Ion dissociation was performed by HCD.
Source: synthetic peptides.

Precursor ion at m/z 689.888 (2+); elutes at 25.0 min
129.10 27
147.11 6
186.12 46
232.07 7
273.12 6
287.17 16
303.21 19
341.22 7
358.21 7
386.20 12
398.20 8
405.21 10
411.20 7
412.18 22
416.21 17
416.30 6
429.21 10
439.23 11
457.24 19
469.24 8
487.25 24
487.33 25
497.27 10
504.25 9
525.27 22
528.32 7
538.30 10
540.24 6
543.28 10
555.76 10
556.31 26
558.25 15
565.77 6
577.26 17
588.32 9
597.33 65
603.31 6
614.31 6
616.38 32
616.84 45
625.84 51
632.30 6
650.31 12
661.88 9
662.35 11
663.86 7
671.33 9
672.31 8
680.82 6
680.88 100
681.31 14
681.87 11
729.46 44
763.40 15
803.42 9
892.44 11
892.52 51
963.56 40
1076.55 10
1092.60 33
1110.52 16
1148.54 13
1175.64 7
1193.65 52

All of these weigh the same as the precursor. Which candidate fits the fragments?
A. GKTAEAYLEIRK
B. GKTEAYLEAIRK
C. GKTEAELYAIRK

Select B (GKTEAYLEAIRK).

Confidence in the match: firm, 99%
Marked peaks:
ion	m/z
y1 +K	147.11
y2 +R	303.21
y3 +I	416.30
y4 +A	487.33
y5 +E	616.38
y6 +L	729.46
y7 +Y	892.52
y8 +A	963.56
y9 +E	1092.60
y10 +T	1193.65
y10^2+	597.33
b2 +GK	186.12
b3 +T	287.17
b4 +E	416.21
b5 +A	487.25
b6 +Y	650.31
b7 +L	763.40
b8 +E	892.44
b10 +AI	1076.55
b11^2+ +R	616.84
y1-18	129.10
y10-18	1175.64
y10-18^2+	588.32
b4-18	398.20
b5-18	469.24
b6-18	632.30
precursor-18^2+	680.88